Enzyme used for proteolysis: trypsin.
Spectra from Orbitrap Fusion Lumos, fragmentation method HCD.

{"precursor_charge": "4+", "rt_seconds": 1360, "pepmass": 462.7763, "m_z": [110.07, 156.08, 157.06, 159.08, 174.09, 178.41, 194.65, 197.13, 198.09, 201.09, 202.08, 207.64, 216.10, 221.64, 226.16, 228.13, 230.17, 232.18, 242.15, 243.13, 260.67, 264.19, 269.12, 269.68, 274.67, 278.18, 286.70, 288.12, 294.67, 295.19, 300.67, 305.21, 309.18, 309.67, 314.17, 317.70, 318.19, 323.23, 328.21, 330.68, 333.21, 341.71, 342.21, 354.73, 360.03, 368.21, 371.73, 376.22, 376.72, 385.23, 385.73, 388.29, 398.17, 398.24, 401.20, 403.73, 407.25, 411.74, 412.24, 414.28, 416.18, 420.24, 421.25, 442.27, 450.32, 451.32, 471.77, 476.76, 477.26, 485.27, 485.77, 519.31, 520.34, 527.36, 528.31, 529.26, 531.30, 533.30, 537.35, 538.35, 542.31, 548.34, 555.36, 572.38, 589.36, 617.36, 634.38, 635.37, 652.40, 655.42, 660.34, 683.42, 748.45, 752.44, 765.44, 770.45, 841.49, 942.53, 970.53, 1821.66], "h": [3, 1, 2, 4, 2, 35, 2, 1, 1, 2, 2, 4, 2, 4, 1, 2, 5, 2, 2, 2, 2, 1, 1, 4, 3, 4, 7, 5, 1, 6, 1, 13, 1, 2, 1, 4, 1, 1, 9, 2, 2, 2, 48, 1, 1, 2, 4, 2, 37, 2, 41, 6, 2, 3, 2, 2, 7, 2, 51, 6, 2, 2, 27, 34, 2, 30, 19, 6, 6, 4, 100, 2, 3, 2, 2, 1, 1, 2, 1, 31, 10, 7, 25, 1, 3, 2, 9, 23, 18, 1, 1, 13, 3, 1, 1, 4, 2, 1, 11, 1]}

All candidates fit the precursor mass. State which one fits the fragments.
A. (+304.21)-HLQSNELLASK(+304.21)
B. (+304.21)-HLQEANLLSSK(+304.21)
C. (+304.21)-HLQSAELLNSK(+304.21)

C, that is, (+304.21)-HLQSAELLNSK(+304.21). b and y ions matched to peaks: 12 for A, 10 for B and 18 for C.

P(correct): 99%
Annotation:
110.07 → imm H
159.08 → int SA
174.09 → int NS-CO
198.09 → int QS-H2O
201.09 → int AE
202.08 → int NS
216.10 → int QS
221.64 → b1^2
226.16 → y1^2
228.13 → int LN
242.15 → int LQ
243.13 → int EL
260.67 → y2-H2O^2
269.68 → y2^2
278.18 → b2^2
288.12 → int SAE
305.21 → cleaved tag
314.17 → int AEL
317.70 → y3-H2O^2
318.19 → y3-NH3^2
333.21 → b3-H2O^2
342.21 → b3^2
376.72 → b4-H2O^2
385.73 → b4^2
401.20 → int SAEL
412.24 → b5-H2O^2
414.28 → a1
416.18 → int QSAE
421.25 → b5^2
442.27 → b1
451.32 → y1
476.76 → b6-H2O^2
477.26 → b6-NH3^2
485.77 → b6^2
520.34 → y2-H2O
527.36 → a2
533.30 → b7-H2O^2
537.35 → b2-H2O
538.35 → y2
542.31 → b7^2
555.36 → b2
634.38 → y3-H2O
635.37 → y3-NH3
652.40 → y3
655.42 → a3
683.42 → b3
748.45 → y4-NH3
752.44 → b4-H2O
770.45 → b4
841.49 → b5
942.53 → a6
970.53 → b6